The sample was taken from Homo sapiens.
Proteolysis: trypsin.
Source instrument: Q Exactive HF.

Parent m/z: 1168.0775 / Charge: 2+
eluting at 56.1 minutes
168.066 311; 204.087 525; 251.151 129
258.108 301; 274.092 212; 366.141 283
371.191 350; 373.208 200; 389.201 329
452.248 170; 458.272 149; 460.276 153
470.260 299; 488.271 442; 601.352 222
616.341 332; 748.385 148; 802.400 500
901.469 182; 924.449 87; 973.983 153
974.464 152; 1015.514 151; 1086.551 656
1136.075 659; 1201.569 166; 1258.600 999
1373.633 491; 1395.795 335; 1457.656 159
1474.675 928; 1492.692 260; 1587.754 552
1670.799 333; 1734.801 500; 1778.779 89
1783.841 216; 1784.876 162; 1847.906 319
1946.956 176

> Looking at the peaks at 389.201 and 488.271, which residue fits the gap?
Difference 99.070, in line with valine (V) (residue mass 99.068).

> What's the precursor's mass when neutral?
The neutral mass is 2334.140 Da, from (m/z − 1.00728) × 2.

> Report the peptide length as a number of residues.
It has 22 residues.

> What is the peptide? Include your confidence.
STSIVIM(ox)LTDGDANVGESRPEK (confidence 0.99)

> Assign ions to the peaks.
373.208 [y_3], 616.341 [y_5], 802.400 [y_7], 901.469 [y_8], 1015.514 [y_9], 1086.551 [y_10], 1201.569 [y_11], 1258.600 [y_12], 1373.633 [y_13], 1474.675 [y_14], 1587.754 [y_15], 1734.801 [y_16], 1847.906 [y_17], 924.449 [y_17 2+], 1946.956 [y_18], 973.983 [y_18 2+], 389.201 [b_4], 488.271 [b_5], 601.352 [b_6], 748.385 [b_7], 1457.656 [y_14-NH3], 1670.799 [y_16-CH4SO], 258.108 [b_3-H2O], 371.191 [b_4-H2O], 470.260 [b_5-H2O], 460.276 [a_5], 1136.075 [precursor-CH4SO 2+]